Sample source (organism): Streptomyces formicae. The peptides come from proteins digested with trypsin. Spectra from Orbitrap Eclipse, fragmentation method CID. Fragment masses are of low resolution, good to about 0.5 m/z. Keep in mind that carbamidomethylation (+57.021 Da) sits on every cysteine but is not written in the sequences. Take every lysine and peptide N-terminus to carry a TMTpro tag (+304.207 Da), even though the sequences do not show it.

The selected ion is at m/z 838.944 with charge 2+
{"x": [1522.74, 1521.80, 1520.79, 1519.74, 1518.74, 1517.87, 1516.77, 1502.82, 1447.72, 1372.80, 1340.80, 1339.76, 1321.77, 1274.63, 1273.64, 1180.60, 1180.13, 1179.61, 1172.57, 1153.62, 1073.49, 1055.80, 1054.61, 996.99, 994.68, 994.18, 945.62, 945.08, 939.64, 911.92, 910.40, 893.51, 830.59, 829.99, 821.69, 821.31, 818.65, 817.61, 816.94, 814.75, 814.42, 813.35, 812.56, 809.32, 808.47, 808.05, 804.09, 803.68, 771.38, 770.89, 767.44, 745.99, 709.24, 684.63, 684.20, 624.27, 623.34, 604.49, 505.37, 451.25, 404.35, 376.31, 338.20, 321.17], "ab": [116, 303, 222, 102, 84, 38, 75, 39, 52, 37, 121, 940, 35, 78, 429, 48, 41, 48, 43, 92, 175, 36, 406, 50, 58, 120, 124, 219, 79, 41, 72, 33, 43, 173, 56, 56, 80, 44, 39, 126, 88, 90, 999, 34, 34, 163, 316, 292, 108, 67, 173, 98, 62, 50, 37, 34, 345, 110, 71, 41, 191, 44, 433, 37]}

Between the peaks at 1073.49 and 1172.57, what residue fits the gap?
They sit 99.08 apart, and that matches valine (V) (residue mass 99.07).

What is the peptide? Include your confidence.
{"VTVYATDVADYR": 0.99}

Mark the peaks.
{"y2-NH3": 321.17, "y2": 338.20, "a1": 376.31, "b1": 404.35, "b2": 505.37, "b3": 604.49, "y5": 623.34, "y5 iso1": 624.27, "b4": 767.44, "precursor-H2O²⁺": 829.99, "y8-NH3": 893.51, "y8": 910.40, "b6": 939.64, "b7": 1054.61, "b7 iso1": 1055.80, "y9": 1073.49, "b8": 1153.62, "y10": 1172.57, "y11": 1273.64, "y11 iso1": 1274.63, "b10-H2O": 1321.77, "b10": 1339.76, "b10 iso1": 1340.80, "b11": 1502.82}

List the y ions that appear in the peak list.
y2, y5, y8, y9, y10 and y11.

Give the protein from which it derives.
Bona fide RidA/YjgF/TdcF/RutC subgroup (KY5_6126, A0A291QI40), residues 76 to 87.

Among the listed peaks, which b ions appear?
b1, b2, b3, b4, b6, b7, b8, b10 and b11.